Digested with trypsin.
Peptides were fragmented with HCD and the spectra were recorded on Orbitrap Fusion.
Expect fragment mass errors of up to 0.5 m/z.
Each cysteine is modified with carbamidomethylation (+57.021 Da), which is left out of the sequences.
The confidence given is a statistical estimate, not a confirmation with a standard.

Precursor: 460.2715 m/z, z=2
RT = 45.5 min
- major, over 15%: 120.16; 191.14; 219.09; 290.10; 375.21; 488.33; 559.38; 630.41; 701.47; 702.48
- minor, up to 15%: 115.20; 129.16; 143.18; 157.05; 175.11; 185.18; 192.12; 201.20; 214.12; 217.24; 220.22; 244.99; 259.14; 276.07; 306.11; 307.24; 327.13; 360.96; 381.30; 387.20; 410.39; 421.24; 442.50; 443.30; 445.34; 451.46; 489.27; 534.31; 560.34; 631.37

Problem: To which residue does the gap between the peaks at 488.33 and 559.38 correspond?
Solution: The peaks are 71.05 apart, matching alanine (A) with residue mass 71.04.

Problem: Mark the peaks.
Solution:
  120.16 Imm-F
  157.05 y_1-H2O
  175.11 y_1
  191.14 a_2
  201.20 b_2-H2O
  219.09 b_2
  259.14 y_2-NH3
  276.07 y_2
  290.10 b_3
  375.21 y_3
  451.46 precursor-H2O²⁺
  488.33 y_4
  489.27 y_4 isotope
  559.38 y_5
  560.34 y_5 isotope
  630.41 y_6
  631.37 y_6 isotope
  701.47 y_7
  702.48 y_7 isotope

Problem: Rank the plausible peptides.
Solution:
- AFAAALVTR - very strong

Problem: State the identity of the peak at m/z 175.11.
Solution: Identity of m/z 175.11: y_1 - the last residue (R), charge 1+.

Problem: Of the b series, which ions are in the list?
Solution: b2 and b3.

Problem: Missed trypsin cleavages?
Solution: None.

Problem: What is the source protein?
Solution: phosphoserine transaminase (BK022_21520, A0A1S1P3F0), residues 327 to 335 (other genes whose proteins hold it: 1).